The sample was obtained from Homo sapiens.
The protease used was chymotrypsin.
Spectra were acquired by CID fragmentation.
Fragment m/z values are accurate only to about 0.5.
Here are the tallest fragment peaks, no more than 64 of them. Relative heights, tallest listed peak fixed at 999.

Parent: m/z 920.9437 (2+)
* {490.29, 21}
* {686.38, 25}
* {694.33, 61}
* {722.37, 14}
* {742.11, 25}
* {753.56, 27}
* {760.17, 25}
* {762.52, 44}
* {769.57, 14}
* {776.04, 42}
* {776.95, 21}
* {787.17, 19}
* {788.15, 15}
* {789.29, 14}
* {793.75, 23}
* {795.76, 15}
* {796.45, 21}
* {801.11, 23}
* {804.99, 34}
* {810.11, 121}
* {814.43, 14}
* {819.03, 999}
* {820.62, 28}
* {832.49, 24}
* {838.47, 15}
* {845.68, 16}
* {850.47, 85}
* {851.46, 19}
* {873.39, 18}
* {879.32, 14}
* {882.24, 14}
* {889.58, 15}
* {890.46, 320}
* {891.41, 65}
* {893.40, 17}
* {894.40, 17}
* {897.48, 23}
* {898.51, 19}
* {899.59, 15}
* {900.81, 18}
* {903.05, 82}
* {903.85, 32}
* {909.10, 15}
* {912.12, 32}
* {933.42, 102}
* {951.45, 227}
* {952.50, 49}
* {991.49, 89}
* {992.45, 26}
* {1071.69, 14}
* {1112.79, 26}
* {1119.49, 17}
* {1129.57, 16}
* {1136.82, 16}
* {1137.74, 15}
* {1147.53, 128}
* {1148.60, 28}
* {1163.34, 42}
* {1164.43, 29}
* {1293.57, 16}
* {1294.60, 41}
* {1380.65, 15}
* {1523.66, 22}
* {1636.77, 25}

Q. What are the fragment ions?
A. y7 = 890.46; y8 +T = 991.49; b9 = 850.47; b10 +T = 951.45; b12 +PV = 1147.53; b13 +F = 1294.60; b15 +DN = 1523.66; b16 +I = 1636.77; b9-H2O = 832.49; b10-H2O = 933.42; b12-H2O = 1129.57; precursor-H2O^2 = 912.12; b9 iso1 = 851.46; y7 iso1 = 891.41; b10 iso1 = 952.50; y8 iso1 = 992.45; b12 iso1 = 1148.60

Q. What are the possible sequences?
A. YPSISSSGATPVFDNIW - very high

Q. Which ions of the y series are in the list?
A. y7 and y8.

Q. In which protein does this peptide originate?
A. Pepsin A-4 (PGA4, P0DJD7), residues 187 to 203 (not unique: other genes encoding it, 2).

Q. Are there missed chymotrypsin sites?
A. Yes, 1: after F13.

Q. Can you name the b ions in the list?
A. b9, b10, b12, b13, b15 and b16.